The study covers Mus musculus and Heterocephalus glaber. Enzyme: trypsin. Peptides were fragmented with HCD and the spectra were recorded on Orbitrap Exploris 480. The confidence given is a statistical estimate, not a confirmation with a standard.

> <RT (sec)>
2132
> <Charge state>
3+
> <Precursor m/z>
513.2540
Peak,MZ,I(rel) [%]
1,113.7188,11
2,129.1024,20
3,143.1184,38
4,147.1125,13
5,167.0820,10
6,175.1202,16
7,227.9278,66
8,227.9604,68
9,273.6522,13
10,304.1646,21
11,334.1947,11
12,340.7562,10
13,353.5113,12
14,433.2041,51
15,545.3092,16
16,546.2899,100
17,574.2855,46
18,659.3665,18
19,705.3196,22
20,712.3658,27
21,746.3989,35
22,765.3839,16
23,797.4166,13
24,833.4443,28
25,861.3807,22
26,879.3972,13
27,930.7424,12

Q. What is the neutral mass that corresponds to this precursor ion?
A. 1536.740 Da, from (m/z − 1.00728) × 3.

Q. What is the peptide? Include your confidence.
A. KSGTAEMSSILEER
Reliability: probable

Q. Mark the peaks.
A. 175.1202 y1; 273.6522 y4++; 304.1646 y2; 433.2041 y3; 546.2899 y4; 574.2855 b6; 659.3665 y5; 705.3196 b7; 746.3989 y6; 833.4443 y7; 861.3807 b9-H2O; 879.3972 b9

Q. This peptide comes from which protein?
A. ATP synthase subunit alpha (Atp5a1, G5BL81, Heterocephalus glaber), residues 45 to 58.

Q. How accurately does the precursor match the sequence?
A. Using the theoretical m/z of 513.2557, one obtains an error of -3.4 ppm.